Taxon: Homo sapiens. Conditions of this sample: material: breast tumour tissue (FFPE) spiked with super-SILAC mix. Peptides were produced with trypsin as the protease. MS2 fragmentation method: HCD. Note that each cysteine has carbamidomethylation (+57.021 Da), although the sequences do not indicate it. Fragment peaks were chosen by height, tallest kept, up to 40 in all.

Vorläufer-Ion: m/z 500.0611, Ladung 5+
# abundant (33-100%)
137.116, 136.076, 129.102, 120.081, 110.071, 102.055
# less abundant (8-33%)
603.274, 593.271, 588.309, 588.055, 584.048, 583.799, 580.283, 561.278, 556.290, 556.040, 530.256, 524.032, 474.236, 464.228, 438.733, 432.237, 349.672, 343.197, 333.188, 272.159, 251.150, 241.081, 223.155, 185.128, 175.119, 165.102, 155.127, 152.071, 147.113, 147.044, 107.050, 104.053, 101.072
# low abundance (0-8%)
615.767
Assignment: FQEKPDRRHELYKAHEWAR (0.60); or something unlisted (0.40)
Annotation:
m/z 101.07: imm Q
m/z 102.06: imm E
m/z 110.07: imm H
m/z 120.08: imm F
m/z 136.08: imm Y
m/z 175.12: y1
m/z 349.67: y5^2
m/z 432.24: y3
m/z 561.28: y4